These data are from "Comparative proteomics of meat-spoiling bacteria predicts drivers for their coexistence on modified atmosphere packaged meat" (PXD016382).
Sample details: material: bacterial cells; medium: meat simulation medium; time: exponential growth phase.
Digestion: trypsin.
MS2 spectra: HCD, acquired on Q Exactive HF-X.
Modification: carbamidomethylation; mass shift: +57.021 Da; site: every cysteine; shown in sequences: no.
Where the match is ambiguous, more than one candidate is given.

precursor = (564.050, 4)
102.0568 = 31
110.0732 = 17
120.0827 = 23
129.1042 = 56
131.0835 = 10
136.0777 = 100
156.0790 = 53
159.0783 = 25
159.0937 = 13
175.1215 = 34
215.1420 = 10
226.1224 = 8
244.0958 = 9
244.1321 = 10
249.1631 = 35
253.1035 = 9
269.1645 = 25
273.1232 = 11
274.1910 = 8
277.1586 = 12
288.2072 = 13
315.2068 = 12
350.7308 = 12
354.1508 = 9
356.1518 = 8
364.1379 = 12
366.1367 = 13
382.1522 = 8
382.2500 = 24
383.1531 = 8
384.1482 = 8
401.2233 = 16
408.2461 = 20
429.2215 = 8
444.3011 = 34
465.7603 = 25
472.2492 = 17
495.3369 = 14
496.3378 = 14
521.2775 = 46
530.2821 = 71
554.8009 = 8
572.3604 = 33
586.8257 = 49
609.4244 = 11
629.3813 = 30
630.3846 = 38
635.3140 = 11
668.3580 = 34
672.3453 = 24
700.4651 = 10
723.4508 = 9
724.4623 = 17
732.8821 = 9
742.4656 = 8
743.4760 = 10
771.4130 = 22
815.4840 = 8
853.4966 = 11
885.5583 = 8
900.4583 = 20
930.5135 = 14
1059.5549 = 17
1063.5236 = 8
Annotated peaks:
- y1 +R, 175.12
- y2 +I, 288.21
- y4 +GV, 444.30
- y5 +Q, 572.36
- y6++ +K, 350.73
- y7 +D, 815.48
- y7++, 408.25
- y8 +D, 930.51
- y8++, 465.76
- y9 +E, 1059.55
- y9++, 530.28
- y10++ +I, 586.83
- y11++ +Y, 668.36
- y12++ +E, 732.88
- y9-H2O++, 521.28
- b4-H2O, 429.22
- b6-H2O, 672.35
- b7-H2O, 771.41
- b8-H2O, 900.46
- b9-H2O, 1063.52
- a1, 102.06
- a2, 159.08
- internal-KD, 244.13
- internal-YI-CO, 249.16
- internal-YI, 277.16
- internal-KDVE, 472.25
- imm. F, 120.08
- imm. Y, 136.08
Sequence: EGFIKDVEYIEDDKQGVIR
Assignment confidence: 0.99
Next best: -
Modifications: none | Intensity explained: 58% | Bonds covered: 11 of 18 | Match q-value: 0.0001 | Protein match: Small ribosomal subunit protein uS8 (rpsH, A0A2R7ZUB7) | Protein's organism: Carnobacterium divergens | Measured neutral mass: 2252.171 Da